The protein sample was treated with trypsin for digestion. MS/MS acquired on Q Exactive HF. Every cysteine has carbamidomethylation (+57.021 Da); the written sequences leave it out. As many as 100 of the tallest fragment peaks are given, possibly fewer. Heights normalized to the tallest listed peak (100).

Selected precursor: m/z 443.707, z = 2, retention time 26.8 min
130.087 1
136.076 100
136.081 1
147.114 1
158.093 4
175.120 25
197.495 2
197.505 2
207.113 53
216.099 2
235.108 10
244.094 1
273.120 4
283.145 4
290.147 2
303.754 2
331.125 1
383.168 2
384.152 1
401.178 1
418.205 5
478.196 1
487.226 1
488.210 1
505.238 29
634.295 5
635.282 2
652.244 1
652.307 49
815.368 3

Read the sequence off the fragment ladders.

Neutral mass 885.399 Da (precursor m/z 443.707, 2+).

y series, read from the C-terminus, starting from water plus a proton (19.018):
y1 175.120: +156.102 = R
y2 290.147: +115.027 = D
y3 418.205: +128.058 = Q
y4 505.238: +87.033 = S
y5 652.307: +147.069 = F
y6 815.368: +163.061 = Y
Last y ion to whole peptide (MH+): 71.04 = A

Peptide match AYFSQDR; calc. mass 885.398 Da.

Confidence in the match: 0.99
Explained peaks: 136.076 = imm(Y); 207.113 = a2; 652.307 = y5; 505.238 = y4; 175.120 = y1; 235.108 = b2; 418.205 = y3; 634.295 = y5-18; 158.093 = y1-17; 273.120 = y2-17; 815.368 = y6; 635.282 = y5-17; 216.099 = int. SQ; 290.147 = y2; 401.178 = y3-17; 487.226 = y4-18; 331.125 = int. SQD; 488.210 = y4-17; 244.094 = int. QD; 478.196 = int. FSQD